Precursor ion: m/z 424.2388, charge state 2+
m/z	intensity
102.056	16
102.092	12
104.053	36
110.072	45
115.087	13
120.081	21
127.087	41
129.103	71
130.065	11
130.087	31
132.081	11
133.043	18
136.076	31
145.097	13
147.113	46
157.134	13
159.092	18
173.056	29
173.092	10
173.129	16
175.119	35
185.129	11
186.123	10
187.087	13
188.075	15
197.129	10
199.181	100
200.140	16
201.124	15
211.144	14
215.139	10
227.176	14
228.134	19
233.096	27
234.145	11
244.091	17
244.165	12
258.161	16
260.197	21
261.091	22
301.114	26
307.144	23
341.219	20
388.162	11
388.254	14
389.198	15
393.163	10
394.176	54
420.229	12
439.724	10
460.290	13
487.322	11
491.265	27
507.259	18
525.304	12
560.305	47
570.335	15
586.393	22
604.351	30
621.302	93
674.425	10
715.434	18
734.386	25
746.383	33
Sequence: LINIC(cam)SK (prob. 99%)
Formula: C36H66N10O11S | Precursor mass error: -0.3 ppm | Bond coverage: 6 of 6 | From protein: serine--tRNA ligase (Tb11.02.5020, Q384V4) | Protein positions: 54-60 | Species: Trypanosoma brucei | Precursor neutral mass: 846.463 Da
Assigned peaks: y1 at 147.11, y2 at 234.15, y3 at 394.18, y4 at 507.26, y5 at 621.30, y6 at 734.39, b2 at 227.18, b3 at 341.22, y1-H2O at 129.10, y1-NH3 at 130.09, a2 at 199.18, imm C(cam) at 133.04

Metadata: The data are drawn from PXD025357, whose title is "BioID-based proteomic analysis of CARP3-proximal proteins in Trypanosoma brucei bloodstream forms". Species sampled: Trypanosoma brucei. Sample conditions: material: cells; time: bloodstream form. The proteins underwent trypsin digestion. Data were collected on Q Exactive. The peak lists were processed by MaxQuant, which moves fragments of known charge to their 1+ m/z.